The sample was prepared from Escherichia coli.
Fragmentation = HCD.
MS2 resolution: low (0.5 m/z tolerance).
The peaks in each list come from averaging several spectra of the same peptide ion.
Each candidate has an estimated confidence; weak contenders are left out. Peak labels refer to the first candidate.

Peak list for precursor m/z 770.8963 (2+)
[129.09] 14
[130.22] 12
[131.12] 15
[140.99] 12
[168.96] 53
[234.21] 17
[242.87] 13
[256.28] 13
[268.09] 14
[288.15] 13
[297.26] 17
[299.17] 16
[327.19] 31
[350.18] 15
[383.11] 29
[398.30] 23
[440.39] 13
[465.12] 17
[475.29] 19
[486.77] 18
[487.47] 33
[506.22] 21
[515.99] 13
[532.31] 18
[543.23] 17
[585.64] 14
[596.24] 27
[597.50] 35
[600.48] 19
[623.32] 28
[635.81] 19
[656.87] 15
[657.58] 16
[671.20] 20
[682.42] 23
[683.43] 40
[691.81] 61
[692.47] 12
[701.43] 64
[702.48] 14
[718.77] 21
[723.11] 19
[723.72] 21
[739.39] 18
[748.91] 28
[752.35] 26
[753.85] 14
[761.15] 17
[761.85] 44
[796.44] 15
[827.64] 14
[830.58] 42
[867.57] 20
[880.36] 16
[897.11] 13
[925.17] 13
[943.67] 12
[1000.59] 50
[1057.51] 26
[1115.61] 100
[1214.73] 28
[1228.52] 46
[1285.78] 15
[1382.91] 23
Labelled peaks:
ion	m/z
y_2 +SK	234.21
y_4 +LQ	475.29
y_6 +PE	701.43
y_7 +E	830.58
y_8 +I	943.67
y_9 +G	1000.59
y_10 +D	1115.61
y_11 +V	1214.73
y_12 +A	1285.78
y_13 +P	1382.91
y_13 2+	691.81
b_3 +SAP	256.28
b_4 +A	327.19
y_1-H2O	129.09
a_2	131.12
a_4	299.17
a_5	398.30
prec-H2O 2+	761.85
y_6 isotope	702.48
Possible identities:
- SAPAVDGIEPELQSK (0.99)
Theoretical neutral mass: 1539.7781 Da
Explained intensity: 39%
Source protein: NADH-quinone oxidoreductase subunit G (nuoG, P33602)
Residues: 468-482
Protein's organism: Escherichia coli
Order not shown by the fragments: S1-A2, P10-E11, L12-Q13, S14-K15